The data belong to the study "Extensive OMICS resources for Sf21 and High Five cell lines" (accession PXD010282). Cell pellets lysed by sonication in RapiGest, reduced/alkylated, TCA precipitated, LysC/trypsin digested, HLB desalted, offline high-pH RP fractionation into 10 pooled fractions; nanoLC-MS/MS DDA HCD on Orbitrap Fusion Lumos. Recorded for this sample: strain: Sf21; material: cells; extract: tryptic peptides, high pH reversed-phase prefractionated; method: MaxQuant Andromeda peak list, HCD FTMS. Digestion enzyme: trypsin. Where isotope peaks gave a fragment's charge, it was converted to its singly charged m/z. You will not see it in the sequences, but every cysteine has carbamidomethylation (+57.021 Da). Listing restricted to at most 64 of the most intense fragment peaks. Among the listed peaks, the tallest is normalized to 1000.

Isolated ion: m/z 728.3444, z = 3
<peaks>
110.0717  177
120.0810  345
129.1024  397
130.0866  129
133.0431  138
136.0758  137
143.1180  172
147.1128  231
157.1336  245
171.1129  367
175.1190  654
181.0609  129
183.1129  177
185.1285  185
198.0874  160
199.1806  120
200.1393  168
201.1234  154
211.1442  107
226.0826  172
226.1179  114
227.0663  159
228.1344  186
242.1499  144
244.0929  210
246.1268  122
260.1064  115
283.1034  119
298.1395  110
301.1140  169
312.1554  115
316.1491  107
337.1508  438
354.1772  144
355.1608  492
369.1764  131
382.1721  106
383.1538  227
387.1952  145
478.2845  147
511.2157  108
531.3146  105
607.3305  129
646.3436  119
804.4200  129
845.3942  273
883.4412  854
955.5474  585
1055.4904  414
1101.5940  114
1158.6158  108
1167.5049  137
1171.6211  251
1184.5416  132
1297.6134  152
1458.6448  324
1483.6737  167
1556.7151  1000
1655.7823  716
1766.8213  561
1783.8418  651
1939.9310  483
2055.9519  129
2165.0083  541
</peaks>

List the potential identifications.
QDGVQVVCLEGDFEEFRR
Est. probability: 99%

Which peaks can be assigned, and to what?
{"y_1": 175.12, "y_3": 478.28, "y_4": 607.33, "y_6": 883.44, "y_8": 1055.49, "y_9": 1184.54, "y_10": 1297.61, "y_12": 1556.72, "y_13": 1655.78, "y_14": 1783.84, "y_16": 1939.93, "b_2": 244.09, "b_3": 301.11, "y_9-NH3": 1167.50, "y_14-NH3": 1766.82, "b_2-H2O": 226.08, "b_2-NH3": 227.07, "b_3-H2O": 283.10, "b_4-H2O": 382.17, "b_4-NH3": 383.15, "b_5-NH3": 511.22, "int VQ-CO": 200.14, "int VQ": 228.13, "int VC": 260.11, "F immonium": 120.08, "C(cam) immonium": 133.04}

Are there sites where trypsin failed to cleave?
Missed cleavage count: 1; located after R17.

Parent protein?
protein-tyrosine-phosphatase (LOC118261878, A0A9R0CTH7, Spodoptera frugiperda), residues 113 to 130.

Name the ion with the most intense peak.
m/z 1556.7151 is due to y_12, that is, the last 12 residues (VCLEGDFEEFRR), charge 1+.